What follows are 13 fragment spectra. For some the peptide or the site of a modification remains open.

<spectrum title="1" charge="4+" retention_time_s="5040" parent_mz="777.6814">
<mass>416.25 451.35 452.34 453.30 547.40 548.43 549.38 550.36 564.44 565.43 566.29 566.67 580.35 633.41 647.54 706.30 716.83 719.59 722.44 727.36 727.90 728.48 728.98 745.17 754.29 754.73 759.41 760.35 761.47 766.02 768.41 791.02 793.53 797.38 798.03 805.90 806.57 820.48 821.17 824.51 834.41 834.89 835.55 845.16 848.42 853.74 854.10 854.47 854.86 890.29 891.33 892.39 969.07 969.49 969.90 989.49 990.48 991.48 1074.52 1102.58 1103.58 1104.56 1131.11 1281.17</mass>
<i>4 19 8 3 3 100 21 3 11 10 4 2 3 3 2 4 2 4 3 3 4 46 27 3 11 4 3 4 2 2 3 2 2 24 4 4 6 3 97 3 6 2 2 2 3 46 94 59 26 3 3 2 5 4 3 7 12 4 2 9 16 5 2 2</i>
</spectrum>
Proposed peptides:
1. [+304.2071]-ASEAK[+304.2071]EGEEAGPGDPLLEAVPK[+304.2071] with an M+1 precursor - likely, 75%
Observed mass: 3106.696 Da (M+1 peak)
Peak assignments:
451.35	y1
548.43	y2
549.38	y2 M+1
564.44	a3
647.54	y3
834.41	b11^2
969.07	b14^2

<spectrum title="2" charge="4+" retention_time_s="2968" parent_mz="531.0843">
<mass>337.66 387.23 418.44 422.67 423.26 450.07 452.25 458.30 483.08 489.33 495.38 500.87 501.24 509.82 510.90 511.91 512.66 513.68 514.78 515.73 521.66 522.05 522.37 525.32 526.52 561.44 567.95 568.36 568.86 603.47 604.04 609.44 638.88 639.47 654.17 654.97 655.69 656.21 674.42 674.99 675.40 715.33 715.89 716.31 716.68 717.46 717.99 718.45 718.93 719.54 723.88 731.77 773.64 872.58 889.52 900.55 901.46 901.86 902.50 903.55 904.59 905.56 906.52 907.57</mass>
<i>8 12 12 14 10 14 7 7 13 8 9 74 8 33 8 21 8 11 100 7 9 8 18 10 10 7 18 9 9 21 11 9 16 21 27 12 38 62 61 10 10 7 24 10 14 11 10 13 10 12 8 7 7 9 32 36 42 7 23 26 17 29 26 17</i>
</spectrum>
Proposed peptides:
1. [+304.2071]-IAGQVAAANK[+304.2071]K[+304.2071]H with an M+1 precursor - near certain, 99%
Mods: a TMTpro tag on the N-terminus, a TMTpro tag on K10 and a TMTpro tag on K11
Calculated monoisotopic mass: 2119.3047 Da
Observed mass: 2120.308 Da (M+1 peak)
Order not fixed by the main ion series: G3-Q4, A8-H12
Peak assignments:
418.44	b1
422.67	b6^2
458.30	b7^2
489.33	b2
526.52	prec-H2O^4
638.88	y6^2
674.42	b4 or y7^2
723.88	y8^2
773.64	b5

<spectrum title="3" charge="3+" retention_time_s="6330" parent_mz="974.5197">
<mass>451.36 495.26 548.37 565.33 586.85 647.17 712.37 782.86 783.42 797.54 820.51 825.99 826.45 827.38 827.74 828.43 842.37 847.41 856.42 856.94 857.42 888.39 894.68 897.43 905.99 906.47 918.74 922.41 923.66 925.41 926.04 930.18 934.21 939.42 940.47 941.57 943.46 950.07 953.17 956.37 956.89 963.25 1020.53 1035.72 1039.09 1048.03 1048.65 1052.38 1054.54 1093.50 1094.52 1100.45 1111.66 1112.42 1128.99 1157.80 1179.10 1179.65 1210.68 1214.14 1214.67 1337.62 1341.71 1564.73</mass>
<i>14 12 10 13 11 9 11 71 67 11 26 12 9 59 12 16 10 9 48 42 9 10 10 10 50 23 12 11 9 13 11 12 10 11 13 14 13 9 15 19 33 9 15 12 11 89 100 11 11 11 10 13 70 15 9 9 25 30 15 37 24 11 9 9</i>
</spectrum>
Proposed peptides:
1. [+304.2071]-VEGTEPTTAFNLFVGNLN[+0.9840]FNK[+304.2071] - very likely, 90%
2. [+304.2071]-VEGTEPTTAFNLFVGN[+0.9840]LNFNK[+304.2071] - long shot, 5%
The site of the modification is ambiguous.
Mods: a TMTpro tag on the N-terminus, deamidation on N18 and a TMTpro tag on K21
Calculated monoisotopic mass: 2920.5468 Da
Precursor mass error: -3.2 ppm
Observed mass: 2920.537 Da
Order not fixed by the main ion series: V1-E5, P6-F10, N11-L12
Peak assignments (best match):
451.36	y1
548.37	y2-NH3
565.33	y2
712.37	y3
782.86	b12^2
820.51	b5
827.38	y4
847.41	b13-H2O^2
856.42	b13^2
905.99	b14^2
940.47	y5
1039.09	b17-H2O^2
1048.03	b17^2
1054.54	y6
1111.66	y7
1157.80	y18-H2O^2
1179.10	b19^2
1210.68	y8
1337.62	b10
1564.73	b12

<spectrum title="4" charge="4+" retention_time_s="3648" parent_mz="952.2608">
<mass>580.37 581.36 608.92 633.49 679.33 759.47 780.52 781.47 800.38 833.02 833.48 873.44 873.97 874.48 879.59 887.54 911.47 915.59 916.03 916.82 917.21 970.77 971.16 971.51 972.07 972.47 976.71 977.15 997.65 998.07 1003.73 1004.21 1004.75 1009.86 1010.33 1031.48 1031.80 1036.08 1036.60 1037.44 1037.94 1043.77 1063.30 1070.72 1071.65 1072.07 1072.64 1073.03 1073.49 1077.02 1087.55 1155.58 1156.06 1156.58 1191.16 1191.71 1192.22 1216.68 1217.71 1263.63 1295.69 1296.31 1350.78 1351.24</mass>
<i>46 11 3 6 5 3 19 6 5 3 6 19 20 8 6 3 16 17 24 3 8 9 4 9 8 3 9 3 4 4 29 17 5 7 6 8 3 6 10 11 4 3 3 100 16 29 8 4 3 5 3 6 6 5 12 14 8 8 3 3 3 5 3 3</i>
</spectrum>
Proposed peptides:
1. [+304.2071]-AQGPAASAEEPK[+304.2071]PVEAPAAN[+0.9840]SDQTVTVK[+304.2071]E - likely, 65%
2. [+304.2071]-AQGPAASAEEPK[+304.2071]PVEAPAANSDQ[+0.9840]TVTVK[+304.2071]E - long shot, 15%
The site of the modification is ambiguous.
Observed mass: 3805.014 Da
Peak assignments (best match):
580.37	y2
581.36	y2 M+1
679.33	y3
780.52	y4
781.47	y4 M+1
800.38	b6
873.97	b12^2
879.59	y5
887.54	b7
971.51	b14^2
1036.08	b15^2
1070.72	b9-NH3
1072.07	b16^2
1087.55	b9
1191.16	b19^2
1216.68	b10
1217.71	b10 M+1

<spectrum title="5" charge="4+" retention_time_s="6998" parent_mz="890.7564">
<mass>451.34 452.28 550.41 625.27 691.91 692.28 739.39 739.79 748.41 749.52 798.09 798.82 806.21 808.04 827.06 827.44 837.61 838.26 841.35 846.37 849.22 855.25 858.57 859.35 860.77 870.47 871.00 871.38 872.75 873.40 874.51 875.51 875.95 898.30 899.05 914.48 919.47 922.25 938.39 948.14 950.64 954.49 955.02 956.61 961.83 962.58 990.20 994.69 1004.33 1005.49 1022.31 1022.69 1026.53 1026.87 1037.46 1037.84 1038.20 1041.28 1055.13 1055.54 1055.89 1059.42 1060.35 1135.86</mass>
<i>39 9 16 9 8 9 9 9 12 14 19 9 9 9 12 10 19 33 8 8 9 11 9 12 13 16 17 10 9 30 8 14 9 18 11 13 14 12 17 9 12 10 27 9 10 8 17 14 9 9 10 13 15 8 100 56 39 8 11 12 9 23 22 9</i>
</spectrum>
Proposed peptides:
1. [+304.2071]-GPGTSFEFALAIVEALN[+0.9840]GK[+304.2071]EVAAQVK[+304.2071] - toss-up, 55%
Observed mass: 3558.996 Da
Peak assignments:
451.34	y1
452.28	y1 M+1
550.41	y2
749.52	y4
798.09	b13^2
919.47	y6
954.49	b16^2

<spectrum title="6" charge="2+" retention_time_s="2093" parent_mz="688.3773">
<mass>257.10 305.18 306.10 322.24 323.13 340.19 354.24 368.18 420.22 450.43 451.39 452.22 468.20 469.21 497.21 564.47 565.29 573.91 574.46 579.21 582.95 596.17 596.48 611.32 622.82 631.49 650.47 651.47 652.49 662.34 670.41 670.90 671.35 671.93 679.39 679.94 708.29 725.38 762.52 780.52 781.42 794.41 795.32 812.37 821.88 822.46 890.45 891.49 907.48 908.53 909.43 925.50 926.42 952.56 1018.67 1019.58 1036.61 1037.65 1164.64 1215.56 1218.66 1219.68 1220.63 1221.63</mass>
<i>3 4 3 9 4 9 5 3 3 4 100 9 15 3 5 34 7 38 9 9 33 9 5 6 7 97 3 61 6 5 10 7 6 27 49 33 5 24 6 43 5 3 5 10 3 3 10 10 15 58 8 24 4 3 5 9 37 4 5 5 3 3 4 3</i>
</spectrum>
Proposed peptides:
1. NPQQQESLK[+304.2071] - near certain, 99%
Mods: a TMTpro tag on K9
Calculated monoisotopic mass: 1374.7428 Da
Precursor mass error: -2.0 ppm
Observed mass: 1374.740 Da
Order not fixed by the main ion series: none
Peak assignments:
322.24	b3-H2O
340.19	b3
451.39	y1
452.22	y1 M+1
468.20	b4
469.21	b4 M+1
564.47	y2
565.29	y2 M+1
579.21	b5-NH3
582.95	y7^2
596.17	b5
631.49	y8^2
651.47	y3
652.49	y3 M+1
679.39	prec-H2O^2
708.29	b6-NH3
725.38	b6
762.52	y4-H2O
780.52	y4
781.42	y4 M+1
794.41	b7-H2O
795.32	b7-NH3
812.37	b7
891.49	y5-NH3
907.48	b8-H2O
908.53	y5
909.43	y5 M+1
925.50	b8
926.42	b8 M+1
1018.67	y6-H2O
1019.58	y6-NH3
1036.61	y6
1037.65	y6 M+1
1164.64	y7

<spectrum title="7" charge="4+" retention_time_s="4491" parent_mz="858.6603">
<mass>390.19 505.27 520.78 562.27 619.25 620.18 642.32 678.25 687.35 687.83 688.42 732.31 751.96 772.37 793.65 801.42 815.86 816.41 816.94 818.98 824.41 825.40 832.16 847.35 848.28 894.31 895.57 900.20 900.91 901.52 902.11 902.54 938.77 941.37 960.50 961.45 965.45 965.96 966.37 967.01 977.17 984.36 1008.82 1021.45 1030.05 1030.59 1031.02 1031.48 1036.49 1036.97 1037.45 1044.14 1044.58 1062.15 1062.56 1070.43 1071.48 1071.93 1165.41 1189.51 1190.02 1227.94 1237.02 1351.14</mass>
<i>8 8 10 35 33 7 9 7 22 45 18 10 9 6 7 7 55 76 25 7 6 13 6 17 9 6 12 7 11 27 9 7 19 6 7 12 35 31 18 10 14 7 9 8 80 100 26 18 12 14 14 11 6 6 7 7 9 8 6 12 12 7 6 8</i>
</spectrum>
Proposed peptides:
1. [+304.2071]-LQAALDDEEAGGRPAMEPGN[+0.9840]GSLDLGGDSAGR - very likely, 90%
Mods: a TMTpro tag on the N-terminus and deamidation on N20
Calculated monoisotopic mass: 3430.6231 Da
Precursor mass error: -3.2 ppm
Observed mass: 3430.612 Da
Order not fixed by the main ion series: L1-L5, D6-E9, G11-R13, P14-M16, P18-S22, S29-R32
Peak assignments:
390.19	y4
505.27	y5
562.27	y6
619.25	y7
620.18	y7 M+1
687.35	y15^2
732.31	y8
751.96	y16^2
801.42	b5
816.41	b13^2
847.35	y9
848.28	y9 M+1
901.52	y19^2
960.50	y10
965.45	b16^2
1030.05	b17^2
1036.97	y22^2
1071.93	y23^2
1237.02	b22^2

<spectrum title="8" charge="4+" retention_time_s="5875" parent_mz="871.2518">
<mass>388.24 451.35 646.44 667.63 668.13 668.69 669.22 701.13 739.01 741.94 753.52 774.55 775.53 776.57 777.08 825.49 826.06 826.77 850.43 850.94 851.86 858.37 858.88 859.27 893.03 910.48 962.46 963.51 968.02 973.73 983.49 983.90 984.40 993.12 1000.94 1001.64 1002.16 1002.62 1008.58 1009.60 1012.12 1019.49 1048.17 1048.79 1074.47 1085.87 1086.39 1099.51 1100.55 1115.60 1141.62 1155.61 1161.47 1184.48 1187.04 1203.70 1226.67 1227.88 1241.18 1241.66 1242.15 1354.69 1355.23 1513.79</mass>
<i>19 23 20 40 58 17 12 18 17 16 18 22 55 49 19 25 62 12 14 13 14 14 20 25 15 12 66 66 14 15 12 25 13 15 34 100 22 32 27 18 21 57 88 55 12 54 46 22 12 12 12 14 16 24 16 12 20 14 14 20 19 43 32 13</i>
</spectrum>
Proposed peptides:
1. NLISPDLGVVFLNVPENLK[+304.2071]NPEPNIK[+304.2071] - near certain, 99%
Mods: a TMTpro tag on K19 and a TMTpro tag on K26
Calculated monoisotopic mass: 3480.9841 Da
Precursor mass error: -1.7 ppm
Observed mass: 3480.978 Da
Order not fixed by the main ion series: N1-L2, S4-L7, G8-V9, V14-L18, P21-E22, P23-I25
Peak assignments:
388.24	y4^2
451.35	y1
701.13	y13^3
739.01	y14^3
753.52	b7
774.55	y8^2
775.53	y4
858.88	y17^3
968.02	b18^2
1001.64	y6
1008.58	b10
1009.60	b10 M+1
1048.17	y23^3
1085.87	y24^3
1115.60	y7
1155.61	b11
1184.48	b19^2
1241.66	b20^2
1354.69	b22^2

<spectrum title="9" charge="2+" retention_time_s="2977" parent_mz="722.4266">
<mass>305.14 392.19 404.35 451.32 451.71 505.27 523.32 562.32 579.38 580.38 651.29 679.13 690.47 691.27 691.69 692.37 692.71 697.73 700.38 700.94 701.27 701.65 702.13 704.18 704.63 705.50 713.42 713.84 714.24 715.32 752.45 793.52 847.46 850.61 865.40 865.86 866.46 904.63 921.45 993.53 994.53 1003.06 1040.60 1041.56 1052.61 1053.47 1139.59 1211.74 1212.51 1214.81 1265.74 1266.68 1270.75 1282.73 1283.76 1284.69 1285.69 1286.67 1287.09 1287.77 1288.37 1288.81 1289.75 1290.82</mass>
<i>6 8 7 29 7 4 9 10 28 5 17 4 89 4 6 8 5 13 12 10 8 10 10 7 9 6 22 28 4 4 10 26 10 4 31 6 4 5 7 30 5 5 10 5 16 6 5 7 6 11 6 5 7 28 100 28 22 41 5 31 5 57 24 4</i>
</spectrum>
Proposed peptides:
1. [+304.2071]-SMQTIQK[+304.2071] - near certain, 99%
Mods: a TMTpro tag on the N-terminus and a TMTpro tag on K7
Calculated monoisotopic mass: 1442.8412 Da
Precursor mass error: -1.8 ppm
Observed mass: 1442.839 Da
Peptide ends: one end was not made by the enzyme
Order not fixed by the main ion series: none
Peak assignments:
392.19	b1
451.32	y1
505.27	b2-H2O
523.32	b2
562.32	y2-NH3
579.38	y2
580.38	y2 M+1
651.29	b3
692.37	y3
713.42	prec-H2O^2
752.45	b4
793.52	y4
847.46	b5-H2O
865.40	b5
904.63	y5-NH3
993.53	b6
994.53	b6 M+1
1052.61	y6
1053.47	y6 M+1

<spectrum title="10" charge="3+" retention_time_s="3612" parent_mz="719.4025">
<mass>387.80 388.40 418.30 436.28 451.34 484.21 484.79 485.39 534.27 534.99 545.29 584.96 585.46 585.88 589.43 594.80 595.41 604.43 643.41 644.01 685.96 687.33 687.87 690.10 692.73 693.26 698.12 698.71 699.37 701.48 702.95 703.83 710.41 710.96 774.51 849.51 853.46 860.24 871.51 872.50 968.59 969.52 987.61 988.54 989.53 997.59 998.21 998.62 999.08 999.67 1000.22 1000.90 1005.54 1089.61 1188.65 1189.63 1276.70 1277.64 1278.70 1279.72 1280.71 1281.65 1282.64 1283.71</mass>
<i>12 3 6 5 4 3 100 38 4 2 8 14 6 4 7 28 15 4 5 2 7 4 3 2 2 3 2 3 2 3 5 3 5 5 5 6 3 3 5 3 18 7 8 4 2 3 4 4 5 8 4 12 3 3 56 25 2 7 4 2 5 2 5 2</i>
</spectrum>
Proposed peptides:
1. [+304.2071]-HSQN[+0.9840]GFIVPPPPEK[+304.2071] - very likely, 85%
Mods: a TMTpro tag on the N-terminus, deamidation on N4 and a TMTpro tag on K14
Calculated monoisotopic mass: 2155.1923 Da
Precursor mass error: -3.1 ppm
Observed mass: 2155.186 Da
Order not fixed by the main ion series: H1-I7, P11-E13
Peak assignments:
387.80	y4^2
451.34	y1
484.79	y6^2
545.29	b7^2
594.80	b8^2
643.41	b9^2
774.51	y4
871.51	y5
872.50	y5 M+1
968.59	y6
969.52	y6 M+1
1089.61	b7
1188.65	b8
1189.63	b8 M+1

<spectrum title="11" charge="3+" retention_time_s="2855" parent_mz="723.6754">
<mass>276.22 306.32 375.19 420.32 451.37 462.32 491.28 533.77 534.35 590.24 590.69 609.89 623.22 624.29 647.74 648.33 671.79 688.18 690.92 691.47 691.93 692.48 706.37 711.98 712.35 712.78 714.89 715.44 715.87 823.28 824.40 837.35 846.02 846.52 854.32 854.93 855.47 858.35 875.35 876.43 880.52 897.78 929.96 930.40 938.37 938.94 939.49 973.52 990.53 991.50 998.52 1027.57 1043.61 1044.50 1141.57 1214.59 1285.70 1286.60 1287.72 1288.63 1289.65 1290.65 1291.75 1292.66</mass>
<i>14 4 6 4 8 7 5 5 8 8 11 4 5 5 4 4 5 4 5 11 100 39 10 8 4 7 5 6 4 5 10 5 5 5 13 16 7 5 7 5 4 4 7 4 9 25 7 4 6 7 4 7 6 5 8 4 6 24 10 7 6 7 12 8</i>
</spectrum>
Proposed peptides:
1. [+304.2071]-SQGDMQDLN[+0.9840]GNNQSVTR - likely, 65%
2. [+304.2071]-SQGDMQDLNGNN[+0.9840]QSVTR - long shot, 5%
Observed mass: 2168.004 Da
Peak assignments (best match):
276.22	y2
375.19	y3
462.32	y4
590.69	b8^2
609.89	y11^2
692.48	b4
854.32	b13^2
875.35	y8
938.37	b15-H2O^2
990.53	y9

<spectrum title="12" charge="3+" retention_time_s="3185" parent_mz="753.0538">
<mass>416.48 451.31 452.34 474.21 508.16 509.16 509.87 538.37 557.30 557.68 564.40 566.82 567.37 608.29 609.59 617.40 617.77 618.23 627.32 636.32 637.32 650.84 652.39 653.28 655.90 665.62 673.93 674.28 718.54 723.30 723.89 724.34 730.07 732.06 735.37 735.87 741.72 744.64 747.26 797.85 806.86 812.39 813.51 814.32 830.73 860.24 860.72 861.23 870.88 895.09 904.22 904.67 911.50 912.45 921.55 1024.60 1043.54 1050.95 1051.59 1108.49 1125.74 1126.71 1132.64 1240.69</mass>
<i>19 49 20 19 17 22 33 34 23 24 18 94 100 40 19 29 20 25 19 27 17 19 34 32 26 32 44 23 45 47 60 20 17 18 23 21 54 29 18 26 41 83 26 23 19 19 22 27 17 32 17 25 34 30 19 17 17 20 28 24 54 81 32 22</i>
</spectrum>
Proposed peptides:
1. [+304.2071]-FN[+0.9840]AHGDANTIVC[+57.0215]NSK[+304.2071] - very likely, 85%
2. [+304.2071]-FNAHGDAN[+0.9840]TIVC[+57.0215]NSK[+304.2071] - long shot, 10%
The site of the modification is ambiguous.
Mods: a TMTpro tag on the N-terminus, deamidation on N2, carbamidomethylation on C12 and a TMTpro tag on K15
Calculated monoisotopic mass: 2256.1454 Da
Precursor mass error: -2.6 ppm
Observed mass: 2256.140 Da
Order not fixed by the main ion series: F1-H4, G5-D6
Peak assignments (best match):
451.31	y1
474.21	b6^2
509.87	b7^2
538.37	y2
566.82	b8^2
617.40	b9^2
652.39	y3
655.90	y9^2
673.93	b10^2
723.30	b11^2
741.72	y11^2
747.26	prec-H2O^3
812.39	y4
813.51	y4 M+1
860.72	b13^2
904.22	b14^2
911.50	y5
1024.60	y6
1125.74	y7
1132.64	b8

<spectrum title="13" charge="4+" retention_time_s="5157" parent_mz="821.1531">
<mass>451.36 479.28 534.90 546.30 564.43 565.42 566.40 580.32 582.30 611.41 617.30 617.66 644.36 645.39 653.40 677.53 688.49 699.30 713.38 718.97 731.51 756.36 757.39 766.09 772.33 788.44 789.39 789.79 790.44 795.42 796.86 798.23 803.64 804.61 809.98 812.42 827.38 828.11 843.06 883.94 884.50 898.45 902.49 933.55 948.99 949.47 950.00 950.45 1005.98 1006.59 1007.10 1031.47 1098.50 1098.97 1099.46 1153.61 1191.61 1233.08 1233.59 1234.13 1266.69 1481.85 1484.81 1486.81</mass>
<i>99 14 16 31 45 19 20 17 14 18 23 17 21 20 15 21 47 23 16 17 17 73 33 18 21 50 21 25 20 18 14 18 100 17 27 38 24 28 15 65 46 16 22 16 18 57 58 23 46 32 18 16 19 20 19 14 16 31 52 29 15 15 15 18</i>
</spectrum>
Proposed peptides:
1. [+304.2071]-GLAAAEPTAN[+0.9840]GGLALASIEDQGAAAGGYC[+57.0215]GSR - very likely, 85%
Mods: a TMTpro tag on the N-terminus, deamidation on N10 and carbamidomethylation on C29
Calculated monoisotopic mass: 3280.5955 Da
Precursor mass error: -3.7 ppm
Observed mass: 3280.583 Da
Order not fixed by the main ion series: G1-A3, P7-A9, N10-A23, G27-Y28, C29-R32
Peak assignments:
479.28	y4
546.30	b3
617.30	b4
688.49	b5
699.30	y6
756.36	y7
757.39	y7 M+1
827.38	y8
898.45	y9
933.55	b18-H2O^2
1098.50	y23^2
1233.08	y26^2
1481.85	b14-H2O

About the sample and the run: Species: Homo sapiens. Sample details: material: cultured cells; mixed conditions: mesothelioma patient-derived cell lines 7T, 8T, 13T and healthy primary control cells. The digest was prepared with trypsin. Mass spectrometer: Orbitrap Fusion Lumos. Fragmentation method: CID. Low-resolution MS/MS; allow 0.5 m/z on fragment masses.